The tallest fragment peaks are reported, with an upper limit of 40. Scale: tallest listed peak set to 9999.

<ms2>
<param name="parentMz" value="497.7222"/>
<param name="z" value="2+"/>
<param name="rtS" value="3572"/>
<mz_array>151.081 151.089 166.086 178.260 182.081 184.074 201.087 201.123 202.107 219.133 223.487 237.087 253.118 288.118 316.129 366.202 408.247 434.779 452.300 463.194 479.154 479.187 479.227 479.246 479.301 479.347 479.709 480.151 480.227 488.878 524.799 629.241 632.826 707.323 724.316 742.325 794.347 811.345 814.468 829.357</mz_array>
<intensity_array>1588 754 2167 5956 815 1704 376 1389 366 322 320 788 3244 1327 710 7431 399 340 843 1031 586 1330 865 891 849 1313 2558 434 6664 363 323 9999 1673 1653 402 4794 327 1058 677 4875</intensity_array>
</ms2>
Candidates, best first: {"AESPDELSF": "secure"}
Modified residues: none; Elemental formula: C43H63N9O18; Calculated mass: 993.4291 Da; Bond coverage: 5 of 8; From protein: Breast cancer anti-estrogen resistance protein 1 (BCAR1, P56945); Species: Homo sapiens; Measured neutral mass: 993.430 Da
Peak labels: 166.086 y1 | 253.118 y2 | 366.202 y3 | 707.323 y6 | 201.087 b2 | 288.118 b3 | 629.241 b6 | 742.325 b7 | 829.357 b8 | 724.316 b7-H2O | 811.345 b8-H2O | 201.123 internal LS

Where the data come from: Species: Homo sapiens. Sample conditions: material: brain tumor tissue; clinical group: medulloblastoma; extract: HLA class I immunoprecipitation (W6/32). Undigested sample; no protease applied. Fragmentation: CID; instrument: Orbitrap Fusion Lumos.